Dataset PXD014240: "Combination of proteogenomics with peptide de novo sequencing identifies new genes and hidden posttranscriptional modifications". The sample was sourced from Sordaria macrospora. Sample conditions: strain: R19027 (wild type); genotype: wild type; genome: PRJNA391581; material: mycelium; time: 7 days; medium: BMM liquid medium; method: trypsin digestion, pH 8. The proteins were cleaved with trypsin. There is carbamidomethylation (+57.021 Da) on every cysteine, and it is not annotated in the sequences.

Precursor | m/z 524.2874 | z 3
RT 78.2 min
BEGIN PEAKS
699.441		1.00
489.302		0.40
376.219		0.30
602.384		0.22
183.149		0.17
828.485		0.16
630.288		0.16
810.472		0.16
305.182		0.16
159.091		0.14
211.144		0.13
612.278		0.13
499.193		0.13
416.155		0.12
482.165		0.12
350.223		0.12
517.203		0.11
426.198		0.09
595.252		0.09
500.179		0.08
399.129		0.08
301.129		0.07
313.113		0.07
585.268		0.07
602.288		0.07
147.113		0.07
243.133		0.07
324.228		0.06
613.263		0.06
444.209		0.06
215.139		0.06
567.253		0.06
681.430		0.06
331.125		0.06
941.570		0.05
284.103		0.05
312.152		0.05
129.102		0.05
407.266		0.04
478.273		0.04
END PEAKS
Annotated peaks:
129.102: y1-H2O
147.113: y1
159.091: imm. W
183.149: internal-PL-CO
211.144: internal-PL
215.139: internal-TI
243.133: internal-IE
284.103: b2-NH3
301.129: b2
305.182: y3
313.113: internal-NDT-H2O
324.228: internal-PLL
331.125: internal-NDT
350.223: y7++
376.219: y4
399.129: b3-NH3
416.155: b3
444.209: internal-NDTI
489.302: y5
499.193: b4-H2O
500.179: b4-NH3
517.203: b4
602.384: y6
612.278: b5-H2O
613.263: b5-NH3
630.288: b5
681.430: y7-H2O
699.441: y7
810.472: y8-H2O
828.485: y8
941.570: y9
Best candidate: WNDTIIEPLLAGTK
Confidence in the match: very high, 99%
Mods: none
Elemental formula: C72H115N17O22
Calculated monoisotopic mass: 1569.8403 Da
Precursor error: +0.1 ppm
Matched intensity: 88%
Bonds covered: 11 of 13
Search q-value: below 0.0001
Protein's organism: Sordaria macrospora
Order taken from the database: W1-N2, G12-T13